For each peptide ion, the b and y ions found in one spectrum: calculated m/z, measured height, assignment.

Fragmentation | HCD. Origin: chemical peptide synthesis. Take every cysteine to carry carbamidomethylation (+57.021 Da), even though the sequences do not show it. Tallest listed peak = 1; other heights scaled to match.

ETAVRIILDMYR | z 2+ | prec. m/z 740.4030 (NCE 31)
BEGIN PEAKS
175.119 [0.32] [y1]
231.098 [0.03] [b2]
302.135 [0.04] [b3]
469.223 [0.98] [y3]
557.304 [0.05] [b5]
584.250 [0.05] [y4]
675.882 [0.41] [y11²⁺]
697.334 [0.04] [y5]
783.472 [0.03] [b7]
810.418 [0.20] [y6]
896.556 [0.05] [b8]
923.502 [0.21] [y7]
1011.583 [1.00] [b9]
1142.624 [0.15] [b10]
1305.687 [0.10] [b11]
END PEAKS

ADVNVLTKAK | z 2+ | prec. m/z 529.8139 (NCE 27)
BEGIN PEAKS
147.113 [0.12] [y1]
187.071 [0.20] [b2]
218.150 [0.13] [y2]
286.140 [0.19] [b3]
346.245 [0.10] [y3]
387.248 [0.12] [y7²⁺]
400.183 [0.26] [b4]
436.782 [1.00] [y8²⁺]
447.293 [0.29] [y4]
494.295 [0.30] [y9²⁺]
499.251 [0.22] [b5]
560.377 [0.84] [y5]
612.335 [0.05] [b6]
659.445 [0.36] [y6]
713.383 [0.02] [b7]
773.488 [0.67] [y7]
841.478 [0.02] [b8]
872.556 [0.15] [y8]
912.515 [0.08] [b9]
987.583 [0.02] [y9]
END PEAKS

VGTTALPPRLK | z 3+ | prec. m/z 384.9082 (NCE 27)
BEGIN PEAKS
147.113 [0.01] [y1]
157.097 [0.06] [b2]
305.705 [0.27] [y5²⁺]
362.247 [0.04] [y6²⁺]
397.766 [0.02] [y7²⁺]
430.230 [0.03] [b5]
448.290 [0.04] [y8²⁺]
498.814 [0.02] [y9²⁺]
513.351 [0.23] [y4]
527.324 [0.05] [y10²⁺]
610.404 [1.00] [y5]
723.488 [0.12] [y6]
794.525 [0.08] [y7]
895.572 [0.02] [y8]
END PEAKS

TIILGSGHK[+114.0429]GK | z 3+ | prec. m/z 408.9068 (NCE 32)
BEGIN PEAKS
147.113 [0.14] [y1]
204.134 [0.08] [y2]
215.139 [0.31] [b2]
292.169 [0.06] [y4²⁺]
320.680 [0.07] [y5²⁺]
364.196 [0.21] [y6²⁺]
392.707 [0.45] [y7²⁺]
446.272 [0.29] [y3]
449.249 [0.42] [y8²⁺]
505.791 [0.11] [y9²⁺]
583.331 [0.14] [y4]
640.353 [0.14] [y5]
727.385 [0.18] [y6]
784.406 [1.00] [y7]
897.490 [0.27] [y8]
END PEAKS

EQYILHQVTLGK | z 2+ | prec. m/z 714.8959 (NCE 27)
BEGIN PEAKS
147.113 [0.20] [y1]
204.134 [0.73] [y2]
258.108 [0.66] [b2]
317.218 [0.32] [y3]
391.730 [0.06] [y7²⁺]
418.266 [0.37] [y4]
421.172 [0.56] [b3]
448.272 [0.09] [y8²⁺]
504.814 [0.08] [y9²⁺]
506.267 [0.08] [b8²⁺]
517.334 [0.18] [y5]
534.256 [0.23] [b4]
556.790 [0.04] [b9²⁺]
586.345 [0.57] [y10²⁺]
645.393 [0.38] [y6]
647.340 [0.10] [b5]
650.375 [0.15] [y11²⁺]
782.452 [1.00] [y7]
784.399 [0.14] [b6]
895.536 [0.87] [y8]
912.457 [0.13] [b7]
1008.620 [0.39] [y9]
1011.526 [0.19] [b8]
1112.573 [0.11] [b9]
1171.683 [0.44] [y10]
1225.658 [0.11] [b10]
1282.679 [0.08] [b11]
END PEAKS